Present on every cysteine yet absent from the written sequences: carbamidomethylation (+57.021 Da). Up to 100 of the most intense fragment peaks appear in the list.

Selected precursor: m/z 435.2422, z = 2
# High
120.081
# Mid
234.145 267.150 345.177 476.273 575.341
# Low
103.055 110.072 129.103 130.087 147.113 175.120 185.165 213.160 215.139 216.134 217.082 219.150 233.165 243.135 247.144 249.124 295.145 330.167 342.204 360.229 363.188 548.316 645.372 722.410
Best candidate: FFVLESK
ID confidence: very strong, 99%
PTMs: none; Calculated mass: 868.4695 Da; Matched intensity: 95%; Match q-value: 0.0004; Organism: Homo sapiens; Stretches of unproven order: none
Identified fragments:
120.081 F immonium
129.103 y1-18
130.087 y1-17
147.113 y1
185.165 int VL-28
213.160 int VL
215.139 int LE-28
216.134 y2-18
217.082 int ES
219.150 int FV-28
234.145 y2
243.135 int LE
247.144 int FV
267.150 a2
295.145 b2
330.167 int LES
342.204 int VLE
345.177 y3-18
360.229 int FVL
363.188 y3
476.273 y4
575.341 y5
722.410 y6

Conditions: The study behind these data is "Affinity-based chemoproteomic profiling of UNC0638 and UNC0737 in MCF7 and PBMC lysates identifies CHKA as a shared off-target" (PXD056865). The specimen is from Homo sapiens. Sample details: strain: MCF7; material: whole cell lysate; extract: affinity pull-down on immobilised UNC0965 (biotinylated UNC0638). Proteolysis: trypsin. Acquired on Q Exactive. Multiply charged fragments may be listed at their singly charged m/z, since the data were charge-deconvoluted.